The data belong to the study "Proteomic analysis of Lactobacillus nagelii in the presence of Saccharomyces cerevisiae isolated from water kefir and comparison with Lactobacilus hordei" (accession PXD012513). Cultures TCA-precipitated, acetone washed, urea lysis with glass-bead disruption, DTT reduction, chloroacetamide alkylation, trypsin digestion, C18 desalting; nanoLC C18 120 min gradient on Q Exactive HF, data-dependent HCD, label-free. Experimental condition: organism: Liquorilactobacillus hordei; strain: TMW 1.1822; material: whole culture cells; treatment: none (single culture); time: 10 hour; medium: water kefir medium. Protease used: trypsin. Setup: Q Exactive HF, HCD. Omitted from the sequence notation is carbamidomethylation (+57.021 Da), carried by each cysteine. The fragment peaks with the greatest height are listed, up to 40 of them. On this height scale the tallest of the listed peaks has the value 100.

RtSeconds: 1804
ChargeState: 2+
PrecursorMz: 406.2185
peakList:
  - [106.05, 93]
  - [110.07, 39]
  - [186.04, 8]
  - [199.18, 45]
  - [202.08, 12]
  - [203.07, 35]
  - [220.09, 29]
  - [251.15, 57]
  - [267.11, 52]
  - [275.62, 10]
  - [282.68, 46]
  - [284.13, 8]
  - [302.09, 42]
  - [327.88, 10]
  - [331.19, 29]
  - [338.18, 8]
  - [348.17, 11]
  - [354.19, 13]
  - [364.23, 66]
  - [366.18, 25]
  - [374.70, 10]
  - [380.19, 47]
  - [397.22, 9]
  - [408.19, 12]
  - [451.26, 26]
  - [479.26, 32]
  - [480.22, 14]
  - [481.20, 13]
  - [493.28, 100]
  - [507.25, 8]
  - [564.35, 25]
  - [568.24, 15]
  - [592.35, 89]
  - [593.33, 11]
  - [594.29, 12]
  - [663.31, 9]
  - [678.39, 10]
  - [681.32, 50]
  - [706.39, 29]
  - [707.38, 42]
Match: ILHEVNS
Probability correct: 0.98
Formula: C35H58N10O12
Calculated monoisotopic mass: 810.4236 Da
Precursor mass error: -1.4 ppm
Intensity explained: 73%
From protein: D-alanine--D-alanyl carrier protein ligase (dltA, A0A3S6QSW9)
Protein positions: 518-524
Organism: Liquorilactobacillus hordei
Neutral mass: 810.422 Da
Order not shown by the fragments: I1-H3
Fragment annotation:
- 106.05: y1+
- 110.07: imm. H
- 199.18: a2+
- 202.08: y2-H2O+
- 203.07: y2-NH3+
- 220.09: y2+
- 251.15: internal-LH
- 267.11: internal-HE
- 284.13: y5-H2O++
- 348.17: internal-HEV-H2O
- 364.23: b3+
- 366.18: internal-HEV
- 380.19: internal-LHE
- 397.22: prec-H2O++
- 479.26: internal-LHEV
- 480.22: internal-HEVN
- 493.28: b4+
- 564.35: a5+
- 568.24: y5-NH3+
- 592.35: b5+
- 681.32: y6-NH3+
- 706.39: b6+